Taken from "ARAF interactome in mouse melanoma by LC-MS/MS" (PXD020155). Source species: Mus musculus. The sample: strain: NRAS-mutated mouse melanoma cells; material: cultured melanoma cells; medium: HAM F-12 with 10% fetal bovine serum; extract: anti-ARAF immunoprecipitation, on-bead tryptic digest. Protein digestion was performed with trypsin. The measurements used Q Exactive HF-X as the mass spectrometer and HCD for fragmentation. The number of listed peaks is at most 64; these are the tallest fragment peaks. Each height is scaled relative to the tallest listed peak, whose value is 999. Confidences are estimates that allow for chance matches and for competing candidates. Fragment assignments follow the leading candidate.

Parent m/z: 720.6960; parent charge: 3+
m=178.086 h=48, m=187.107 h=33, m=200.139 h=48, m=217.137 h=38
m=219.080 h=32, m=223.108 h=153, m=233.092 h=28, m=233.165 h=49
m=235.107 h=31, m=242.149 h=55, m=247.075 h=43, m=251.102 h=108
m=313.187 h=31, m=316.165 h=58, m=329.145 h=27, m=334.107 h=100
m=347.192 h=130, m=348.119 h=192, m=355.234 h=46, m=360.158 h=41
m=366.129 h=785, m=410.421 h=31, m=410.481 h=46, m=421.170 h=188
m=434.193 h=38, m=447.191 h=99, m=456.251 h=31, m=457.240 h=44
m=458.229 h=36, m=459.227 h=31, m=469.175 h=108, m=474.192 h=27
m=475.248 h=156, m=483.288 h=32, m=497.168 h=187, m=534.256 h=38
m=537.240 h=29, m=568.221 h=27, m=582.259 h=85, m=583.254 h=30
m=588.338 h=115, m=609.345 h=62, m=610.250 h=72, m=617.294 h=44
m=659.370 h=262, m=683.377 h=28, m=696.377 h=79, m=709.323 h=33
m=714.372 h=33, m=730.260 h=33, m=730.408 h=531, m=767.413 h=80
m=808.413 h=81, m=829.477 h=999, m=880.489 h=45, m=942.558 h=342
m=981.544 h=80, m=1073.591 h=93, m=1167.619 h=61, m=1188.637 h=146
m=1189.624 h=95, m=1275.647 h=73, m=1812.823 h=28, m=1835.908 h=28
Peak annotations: b2 = 235.107, b3-H2O = 316.165, y5 = 609.345, y6 = 696.377, y7 = 767.413, y8 = 880.489, y9 = 981.544, y10 = 1167.619
Putative IDs:
- FSVVSTQDEWTLASPHSLR, 0.90
PTMs: none
Monoisotopic mass: 2159.0647 Da
Bonds covered: 7 of 18
From protein: Serine/threonine-protein kinase WNK2 (Wnk2, Q3UH66)
Protein positions: 1693-1711
Taxon: Mus musculus
Order not fixed by the main ion series: F1-S2, V3-E9, P15-R19
Probably co-isolated: YSDMIVAAIQAEK, 2+, precursor 719.87. Ions: b2 = 251.102, y3 = 347.192, b3 = 366.129, y4 = 475.248, b4 = 497.168, b5 = 610.250, y6 = 659.370, b6 = 709.323, y7 = 730.408, y8 = 829.477, y9 = 942.558